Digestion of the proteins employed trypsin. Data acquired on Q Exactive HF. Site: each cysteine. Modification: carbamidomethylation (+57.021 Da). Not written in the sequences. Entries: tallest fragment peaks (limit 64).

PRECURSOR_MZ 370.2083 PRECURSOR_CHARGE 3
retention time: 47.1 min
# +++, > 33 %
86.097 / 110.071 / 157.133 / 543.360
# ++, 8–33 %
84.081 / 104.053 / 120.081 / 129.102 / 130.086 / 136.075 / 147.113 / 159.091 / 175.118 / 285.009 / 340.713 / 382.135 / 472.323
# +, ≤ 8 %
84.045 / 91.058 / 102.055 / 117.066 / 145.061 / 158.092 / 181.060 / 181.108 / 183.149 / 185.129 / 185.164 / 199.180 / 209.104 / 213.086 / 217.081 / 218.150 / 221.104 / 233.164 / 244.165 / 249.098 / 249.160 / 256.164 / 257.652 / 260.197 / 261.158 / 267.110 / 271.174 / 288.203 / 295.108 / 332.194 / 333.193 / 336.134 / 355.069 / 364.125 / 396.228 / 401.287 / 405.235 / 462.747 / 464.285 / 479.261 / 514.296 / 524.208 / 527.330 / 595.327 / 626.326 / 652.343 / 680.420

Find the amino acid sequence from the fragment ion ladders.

Precursor m/z = 370.2083, charge = 3+, neutral mass = 1107.603 Da.

The y series is read from the C-terminus and starts from water plus a proton (19.018):
y1 175.118: +156.100 = R
y2 288.203: +113.085 = L/I
y3 401.287: +113.084 = L/I
y4 472.323: +71.036 = A
y5 543.360: +71.037 = A
y6 680.420: +137.060 = H
Subtract the last y ion from the whole peptide (MH+): 428.19 = a gap (residues unknown)

From these steps alone: (428.19 Da)HAALLR. L = Leu or Ile.

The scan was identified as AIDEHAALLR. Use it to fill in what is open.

Gap 428.19 -> AIDE (428.191)
The peptide's calculated mass is 1107.604 Da.

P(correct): 99%
Marked peaks: 175.12: y1, 288.20: y2, 401.29: y3, 472.32: y4, 543.36: y5, 680.42: y6, 340.71: y6²⁺, 405.24: y7²⁺, 462.75: y8²⁺, 185.13: b2, 158.09: y1-NH3, 271.17: y2-NH3, 396.23: y7-H2O²⁺, 157.13: a2, 181.11: internal HA-CO, 209.10: internal HA, 249.10: internal EH-H2O, 256.16: internal AAL, 267.11: internal EH, 364.13: internal DEH-H2O, 382.14: internal DEH, 84.05: E-H2O immonium, 86.10: L/I immonium, 102.06: E immonium, 110.07: H immonium